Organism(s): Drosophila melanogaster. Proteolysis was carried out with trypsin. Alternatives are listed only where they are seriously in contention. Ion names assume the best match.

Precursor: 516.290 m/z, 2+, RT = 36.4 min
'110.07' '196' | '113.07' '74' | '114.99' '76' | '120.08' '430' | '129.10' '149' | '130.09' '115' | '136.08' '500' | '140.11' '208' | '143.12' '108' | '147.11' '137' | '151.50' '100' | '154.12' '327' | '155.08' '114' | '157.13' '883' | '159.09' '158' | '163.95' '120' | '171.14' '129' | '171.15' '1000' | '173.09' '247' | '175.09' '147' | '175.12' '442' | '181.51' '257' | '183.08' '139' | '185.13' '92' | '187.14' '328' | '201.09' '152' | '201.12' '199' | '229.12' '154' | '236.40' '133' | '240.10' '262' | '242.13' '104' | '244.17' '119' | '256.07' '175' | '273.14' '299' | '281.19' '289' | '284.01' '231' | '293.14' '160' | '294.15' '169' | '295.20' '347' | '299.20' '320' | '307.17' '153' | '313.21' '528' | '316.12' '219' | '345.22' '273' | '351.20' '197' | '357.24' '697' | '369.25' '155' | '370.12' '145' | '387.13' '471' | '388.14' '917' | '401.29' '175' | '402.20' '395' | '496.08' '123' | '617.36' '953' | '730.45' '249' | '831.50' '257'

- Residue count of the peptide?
  Number of residues: 9.

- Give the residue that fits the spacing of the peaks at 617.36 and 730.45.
  The residue matching the gap of 113.09 is leucine or isoleucine (L/I), residue mass 113.08.

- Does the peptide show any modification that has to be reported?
  No, there is none to report.

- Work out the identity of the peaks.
  175.12: y1 | 401.29: y3 | 617.36: y5 | 730.45: y6 | 831.50: y7 | 201.09: b2 | 183.08: b2-H2O | 173.09: a2

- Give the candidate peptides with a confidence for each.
  EATITDLLR (confidence 0.99)

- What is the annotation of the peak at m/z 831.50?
  Peak at m/z 831.50, assigned y7: the last 7 residues (TITDLLR), charge 1+.

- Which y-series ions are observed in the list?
  y1, y3, y5, y6 and y7.